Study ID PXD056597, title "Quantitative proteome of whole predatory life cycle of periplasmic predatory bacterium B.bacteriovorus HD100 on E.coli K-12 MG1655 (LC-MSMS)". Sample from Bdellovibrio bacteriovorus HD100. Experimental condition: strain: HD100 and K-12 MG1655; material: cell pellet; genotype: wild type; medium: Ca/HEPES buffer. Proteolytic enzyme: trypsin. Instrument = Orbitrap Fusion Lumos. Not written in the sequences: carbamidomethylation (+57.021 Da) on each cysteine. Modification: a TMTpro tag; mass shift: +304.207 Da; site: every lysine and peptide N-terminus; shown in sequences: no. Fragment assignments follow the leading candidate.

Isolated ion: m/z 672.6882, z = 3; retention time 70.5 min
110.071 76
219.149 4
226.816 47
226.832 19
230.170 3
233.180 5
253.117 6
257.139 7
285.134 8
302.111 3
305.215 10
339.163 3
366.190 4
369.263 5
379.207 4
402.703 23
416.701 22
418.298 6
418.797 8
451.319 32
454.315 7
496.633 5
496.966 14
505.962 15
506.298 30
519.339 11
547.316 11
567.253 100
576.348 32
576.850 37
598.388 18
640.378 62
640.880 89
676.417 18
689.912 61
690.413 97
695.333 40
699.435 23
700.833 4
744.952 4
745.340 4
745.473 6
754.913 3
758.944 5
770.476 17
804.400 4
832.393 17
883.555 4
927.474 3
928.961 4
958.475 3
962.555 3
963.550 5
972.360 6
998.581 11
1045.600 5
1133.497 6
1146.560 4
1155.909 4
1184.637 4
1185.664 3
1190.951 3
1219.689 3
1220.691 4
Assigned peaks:
451.319	y1
598.388	y2
699.435	y3
770.476	y4
883.555	y5
998.581	y6
695.333	b3
832.393	b4
416.701	b4++
1133.497	b6
567.253	b6++
700.833	b9-H2O++
804.400	a4
110.071	Imm-H
305.215	intact tag
Putative peptide: ETCHWDLATFK (firm)
Molecular formula: C79[13C]14H140N18[15N]4O25S; Calculated mass: 2015.0432 Da; Precursor error: -0.2 ppm; Intensity explained: 35%; Bond coverage: 8 of 10; Organism: Bdellovibrio bacteriovorus; Measured neutral mass: 2015.043 Da; Order not shown by the fragments: E1-C3